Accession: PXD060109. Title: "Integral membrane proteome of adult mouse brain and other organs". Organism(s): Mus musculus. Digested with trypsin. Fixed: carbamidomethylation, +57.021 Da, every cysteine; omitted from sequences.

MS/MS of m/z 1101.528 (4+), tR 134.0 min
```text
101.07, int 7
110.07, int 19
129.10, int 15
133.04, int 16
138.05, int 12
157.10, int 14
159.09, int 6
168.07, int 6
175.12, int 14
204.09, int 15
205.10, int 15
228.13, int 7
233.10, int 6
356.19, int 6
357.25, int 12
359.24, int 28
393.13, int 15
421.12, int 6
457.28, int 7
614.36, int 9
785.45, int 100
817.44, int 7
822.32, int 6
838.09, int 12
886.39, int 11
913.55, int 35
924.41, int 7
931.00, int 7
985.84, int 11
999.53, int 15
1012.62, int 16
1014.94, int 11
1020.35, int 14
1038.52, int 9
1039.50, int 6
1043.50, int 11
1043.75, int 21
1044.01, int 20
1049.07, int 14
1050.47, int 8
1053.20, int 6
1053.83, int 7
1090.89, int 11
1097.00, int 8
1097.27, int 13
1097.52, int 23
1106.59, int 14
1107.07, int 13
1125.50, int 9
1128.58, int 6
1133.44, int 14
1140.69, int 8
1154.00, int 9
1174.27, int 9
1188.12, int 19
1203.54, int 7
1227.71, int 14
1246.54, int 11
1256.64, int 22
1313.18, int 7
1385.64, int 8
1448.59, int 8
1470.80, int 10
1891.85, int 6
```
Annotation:
| m/z | ion |
|---|---|
| 101.07 | imm Q |
| 110.07 | imm H |
| 133.04 | imm C(cam) |
| 159.09 | imm W |
| 175.12 | y1+ |
| 205.10 | a2+ |
| 228.13 | int. NL |
| 233.10 | b2+ |
| 359.24 | y3+ |
| 393.13 | b3+ |
| 421.12 | int. CME |
| 457.28 | y8++ |
| 614.36 | y11++ |
| 785.45 | y7+ |
| 817.44 | y14++ |
| 838.09 | y21+++ |
| 886.39 | b23+++ |
| 913.55 | y8+ |
| 931.00 | y16++ |
| 985.84 | y26+++ |
| 999.53 | y17++ |
| 1012.62 | y9+ |
| 1014.94 | b18++ |
| 1020.35 | b8+ |
| 1049.07 | y18++ |
| 1053.20 | y28+++ |
| 1090.89 | y29+++ |
| 1097.00 | parent-H2O++++ |
| 1097.27 | parent-NH3++++ |
| 1097.52 | parent-NH3++++ iso1 |
| 1106.59 | y19++ |
| 1128.58 | y30+++ |
| 1133.44 | b9+ |
| 1140.69 | y10+ |
| 1154.00 | b20++ |
| 1174.27 | y31+++ |
| 1188.12 | y20++ |
| 1203.54 | b21++ |
| 1227.71 | y11+ |
| 1246.54 | b10+ |
| 1256.64 | y21++ |
| 1313.18 | y22++ |
| 1385.64 | b24++ |
| 1448.59 | b12+ |
| 1470.80 | y13+ |
| 1891.85 | b17+ |
Possible identities: {"TMCMETEHILSDGSSVLHYDVHNLYGWSQVKPTLDALR": "confident"}
Mods: only the fixed ones
Backbone bonds with an ion: 24 of 37
Source protein: Sucrase-isomaltase, intestinal (Sis, F8VQM5)
Position in protein: 1426-1463
Protein's organism: Mus musculus